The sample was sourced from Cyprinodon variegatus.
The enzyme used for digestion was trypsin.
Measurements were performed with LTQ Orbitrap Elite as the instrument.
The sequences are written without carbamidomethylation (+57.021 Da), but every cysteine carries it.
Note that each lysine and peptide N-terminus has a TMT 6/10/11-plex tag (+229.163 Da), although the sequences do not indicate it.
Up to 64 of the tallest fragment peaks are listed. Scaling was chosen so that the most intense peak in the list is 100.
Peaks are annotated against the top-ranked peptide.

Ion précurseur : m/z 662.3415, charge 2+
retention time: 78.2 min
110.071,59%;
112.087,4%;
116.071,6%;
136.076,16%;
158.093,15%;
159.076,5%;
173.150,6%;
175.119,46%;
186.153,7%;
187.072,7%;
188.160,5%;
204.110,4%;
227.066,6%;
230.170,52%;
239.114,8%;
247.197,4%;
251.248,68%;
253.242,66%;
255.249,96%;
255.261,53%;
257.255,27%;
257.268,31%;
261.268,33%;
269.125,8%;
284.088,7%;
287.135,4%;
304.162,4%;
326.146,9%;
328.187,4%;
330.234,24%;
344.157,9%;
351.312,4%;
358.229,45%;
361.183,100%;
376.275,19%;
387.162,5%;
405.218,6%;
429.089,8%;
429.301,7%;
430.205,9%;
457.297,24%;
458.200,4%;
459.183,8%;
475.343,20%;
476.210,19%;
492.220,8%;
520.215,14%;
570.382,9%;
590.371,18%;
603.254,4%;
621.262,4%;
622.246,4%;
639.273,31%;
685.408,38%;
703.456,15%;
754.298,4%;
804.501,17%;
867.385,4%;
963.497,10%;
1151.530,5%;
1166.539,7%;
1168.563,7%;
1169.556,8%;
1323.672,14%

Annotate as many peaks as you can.
361.183 -> y3; 230.170 -> cleaved tag; 175.119 -> y1; 358.229 -> b1; 685.408 -> b4; 639.273 -> y5; 457.297 -> b2; 330.234 -> a1; 476.210 -> y4; 136.076 -> immonium Y; 158.093 -> y1-NH3; 1323.672 -> parent; 963.497 -> b6; 344.157 -> y3-NH3; 570.382 -> b3; 459.183 -> y4-NH3; 429.301 -> a2; 304.162 -> y2; 287.135 -> y2-NH3; 867.385 -> y7; 622.246 -> y5-NH3; 458.200 -> y4-H2O; 754.298 -> y6; 112.087 -> immonium R-NH3; 328.187 -> internal-VID; 621.262 -> y5-H2O

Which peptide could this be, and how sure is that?
QVIDYN[Deamidated]GER
Assignment confidence: very strong, 99%

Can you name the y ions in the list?
y1, y2, y3, y4, y5, y6 and y7.

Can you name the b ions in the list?
b1, b2, b3, b4 and b6.